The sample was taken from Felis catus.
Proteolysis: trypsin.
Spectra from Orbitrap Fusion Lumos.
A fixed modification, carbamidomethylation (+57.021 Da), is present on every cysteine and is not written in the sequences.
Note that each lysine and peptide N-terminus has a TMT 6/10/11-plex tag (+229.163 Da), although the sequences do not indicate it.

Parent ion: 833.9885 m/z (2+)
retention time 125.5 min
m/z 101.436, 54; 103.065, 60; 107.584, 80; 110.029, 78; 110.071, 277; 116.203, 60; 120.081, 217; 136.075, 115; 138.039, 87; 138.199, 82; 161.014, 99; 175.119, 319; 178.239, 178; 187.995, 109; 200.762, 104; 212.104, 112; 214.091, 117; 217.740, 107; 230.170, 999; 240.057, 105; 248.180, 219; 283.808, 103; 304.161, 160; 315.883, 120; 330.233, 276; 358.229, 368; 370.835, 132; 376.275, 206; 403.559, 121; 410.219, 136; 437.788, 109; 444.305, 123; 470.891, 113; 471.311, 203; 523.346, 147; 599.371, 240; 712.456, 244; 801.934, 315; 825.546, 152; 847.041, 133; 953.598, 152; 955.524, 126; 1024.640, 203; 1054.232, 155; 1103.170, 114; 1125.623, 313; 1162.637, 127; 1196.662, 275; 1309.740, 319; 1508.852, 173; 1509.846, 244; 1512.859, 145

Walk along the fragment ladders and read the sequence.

The precursor m/z of 833.9885 at charge 2+ translates to a neutral mass of 1665.962 Da.

y series, reading in from the C-terminus, initial value water plus a proton (19.018):
y1 175.119: +156.101 = R
y2 304.161: +129.042 = E
y(n) 955.524: +651.363 = a stretch of undetermined residues
y(n) 1125.623: +170.099 = possibly A + V, or G + L/I (order not shown)
y(n) 1196.662: +71.039 = A
y(n) 1309.740: +113.078 = L/I
Step from the last y ion to MH+: 357.23 = Q with the terminal +229.16

b ions read from the N-terminal end; the starting point is a proton (1.007):
b1 358.229: +357.222 = Q with the terminal +229.16
b2 471.311: +113.082 = L/I
b(n) 599.371: +128.060 = possibly Q, or A + G (order not shown)
b(n) 712.456: +113.085 = L/I
b(n) 825.546: +113.090 = L/I
b(n) 953.598: +128.052 = Q
b(n) 1024.640: +71.042 = A

Joining the ladders at b 599.371 and y 1125.623: 57.02 = G
Joining the ladders at b 1024.640 and y 304.161: 339.18 = a stretch of undetermined residues

Reading, N- to C-terminus: QLAGLLQA(339.18 Da)ER (unresolved stretches are given as masses). Each L may be isoleucine.

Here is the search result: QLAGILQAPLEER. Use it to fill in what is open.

PLE weighs 339.179, for the gap of 339.18.
Calculated mass 1665.962 Da; observed 1665.962 Da.

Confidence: 0.99
Ions assigned:
tag ion: 230.170
b1: 358.229
y1: 175.119
y12: 1309.740
y10: 1125.623
a1: 330.233
y11: 1196.662
b5: 712.456
b4: 599.371
b2: 471.311
b8: 1024.640
y2: 304.161
b7: 953.598
b6: 825.546
y8: 955.524